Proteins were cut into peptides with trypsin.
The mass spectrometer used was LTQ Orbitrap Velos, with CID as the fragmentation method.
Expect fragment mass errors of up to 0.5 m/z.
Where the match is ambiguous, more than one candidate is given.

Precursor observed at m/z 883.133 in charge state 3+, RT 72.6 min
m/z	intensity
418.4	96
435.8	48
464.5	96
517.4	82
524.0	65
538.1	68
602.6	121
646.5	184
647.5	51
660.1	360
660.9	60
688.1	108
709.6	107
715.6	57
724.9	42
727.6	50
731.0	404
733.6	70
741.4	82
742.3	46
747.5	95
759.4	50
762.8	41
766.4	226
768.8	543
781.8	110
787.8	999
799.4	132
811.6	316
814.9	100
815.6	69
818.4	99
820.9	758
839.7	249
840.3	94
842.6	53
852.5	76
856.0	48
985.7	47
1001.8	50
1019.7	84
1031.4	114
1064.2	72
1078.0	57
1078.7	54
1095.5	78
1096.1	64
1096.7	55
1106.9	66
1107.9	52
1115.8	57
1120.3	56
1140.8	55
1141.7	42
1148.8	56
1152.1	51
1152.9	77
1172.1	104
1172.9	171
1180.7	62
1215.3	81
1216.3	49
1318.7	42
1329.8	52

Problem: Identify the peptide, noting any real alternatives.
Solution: (itraq8)-LVESHGFEDYM(ox)K(itraq8)ELGVGL
Match confidence: 99%

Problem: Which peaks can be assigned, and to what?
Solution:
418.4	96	b1
435.8	48	b5++
464.5	96	b6++
517.4	82	b2
524.0	65	none
538.1	68	b7++
602.6	121	b8++
646.5	184	b3
647.5	51	b3 isotope
660.1	360	b9++
660.9	60	none
688.1	108	b12+++
709.6	107	none
715.6	57	b4-H2O
724.9	42	none
727.6	50	none
731.0	404	b13+++
733.6	70	b4
741.4	82	b10++
742.3	46	none
747.5	95	none
759.4	50	none
762.8	41	none
766.4	226	none
768.8	543	b14+++
781.8	110	none
787.8	999	y11++ or b15+++
799.4	132	none
811.6	316	none
814.9	100	none
815.6	69	none
818.4	99	none
820.9	758	b16+++
839.7	249	b17+++
840.3	94	none
842.6	53	none
852.5	76	none
856.0	48	none
985.7	47	none
1001.8	50	none
1019.7	84	y7
1031.4	114	b12++
1064.2	72	none
1078.0	57	none
1078.7	54	none
1095.5	78	none
1096.1	64	none
1096.7	55	none
1106.9	66	none
1107.9	52	none
1115.8	57	y17++
1120.3	56	none
1140.8	55	none
1141.7	42	none
1148.8	56	y8-H2O
1152.1	51	none
1152.9	77	none
1172.1	104	b15-H2O++ or b15-NH3++
1172.9	171	none
1180.7	62	b15++
1215.3	81	none
1216.3	49	none
1318.7	42	b9
1329.8	52	y9

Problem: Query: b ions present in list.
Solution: b1, b2, b3, b4, b5, b6, b7, b8, b9, b10, b12, b13, b14, b15, b16 and b17.